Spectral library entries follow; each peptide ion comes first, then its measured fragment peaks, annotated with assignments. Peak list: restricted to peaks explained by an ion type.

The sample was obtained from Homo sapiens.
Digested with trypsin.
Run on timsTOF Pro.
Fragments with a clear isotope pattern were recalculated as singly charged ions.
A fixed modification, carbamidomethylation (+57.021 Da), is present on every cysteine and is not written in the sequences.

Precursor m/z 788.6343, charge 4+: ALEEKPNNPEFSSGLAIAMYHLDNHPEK
mz=2029.983; I=100; assignment=y18
mz=2967.407; I=98; assignment=y26
mz=1882.916; I=65; assignment=y17
mz=896.446; I=42; assignment=b8
mz=1708.857; I=39; assignment=y15
mz=2950.406; I=22; assignment=y26-NH3
mz=2256.079; I=21; assignment=y20
mz=898.454; I=14; assignment=y16++
mz=1540.758; I=14; assignment=y27++
mz=553.263; I=14; assignment=b10-NH3++
mz=782.402; I=13; assignment=b7
mz=1122.548; I=12; assignment=b10
mz=2159.023; I=11; assignment=y19
mz=1651.826; I=10; assignment=y14
mz=1467.711; I=9; assignment=y12
mz=1354.623; I=8; assignment=y11
mz=769.876; I=8; assignment=y13++
mz=2581.222; I=8; assignment=y23
Confidence in the match: 0.99